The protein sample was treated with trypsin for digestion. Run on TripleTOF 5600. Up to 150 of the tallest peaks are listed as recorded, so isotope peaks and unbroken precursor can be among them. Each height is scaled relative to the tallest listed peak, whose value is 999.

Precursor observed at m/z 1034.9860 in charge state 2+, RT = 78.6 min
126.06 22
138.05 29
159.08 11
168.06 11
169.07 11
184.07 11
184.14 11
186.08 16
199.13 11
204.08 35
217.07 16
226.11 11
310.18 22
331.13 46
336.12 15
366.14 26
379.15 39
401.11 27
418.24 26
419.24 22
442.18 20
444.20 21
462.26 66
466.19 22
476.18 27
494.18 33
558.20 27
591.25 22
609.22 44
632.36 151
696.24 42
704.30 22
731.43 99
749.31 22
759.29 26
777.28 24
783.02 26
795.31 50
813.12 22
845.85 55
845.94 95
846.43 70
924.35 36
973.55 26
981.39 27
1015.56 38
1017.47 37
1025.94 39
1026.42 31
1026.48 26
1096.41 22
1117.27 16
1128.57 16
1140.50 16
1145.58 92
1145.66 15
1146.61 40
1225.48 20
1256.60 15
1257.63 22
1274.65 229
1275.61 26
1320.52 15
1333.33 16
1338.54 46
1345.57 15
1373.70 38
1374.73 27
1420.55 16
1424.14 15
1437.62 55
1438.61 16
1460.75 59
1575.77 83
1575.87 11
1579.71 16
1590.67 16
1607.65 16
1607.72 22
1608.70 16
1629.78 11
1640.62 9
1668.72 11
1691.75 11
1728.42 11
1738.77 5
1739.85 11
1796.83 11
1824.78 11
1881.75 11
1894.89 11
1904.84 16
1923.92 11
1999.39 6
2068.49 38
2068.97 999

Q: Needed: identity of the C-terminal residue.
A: K, lysine.

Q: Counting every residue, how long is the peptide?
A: 20 residues long.

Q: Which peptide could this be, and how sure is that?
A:
* DSAGYDSVEGDEIVGLTDVK | 99%

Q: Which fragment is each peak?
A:
331.13	b4
462.26	y4
466.19	a5
476.18	b5-H2O
494.18	b5
609.22	b6
632.36	y6
696.24	b7
731.43	y7
795.31	b8
924.35	b9
973.55	y9
981.39	b10
1026.48	p-NH3 2+
1096.41	b11
1128.57	y11-NH3
1145.58	y11
1257.63	y12-NH3
1274.65	y12
1320.52	b13-H2O
1338.54	b13
1373.70	y13
1437.62	b14
1460.75	y14
1575.77	y15
1579.71	a16
1607.72	b16
1904.84	b19-H2O

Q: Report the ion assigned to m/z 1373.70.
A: That peak, m/z 1373.70, is y13: the last 13 residues (VEGDEIVGLTDVK), charge 1+.

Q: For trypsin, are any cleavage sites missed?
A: It has none.

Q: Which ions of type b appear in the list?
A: b4, b5, b6, b7, b8, b9, b10, b11, b13, b14 and b16.

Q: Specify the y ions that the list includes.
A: y4, y6, y7, y9, y11, y12, y13, y14 and y15.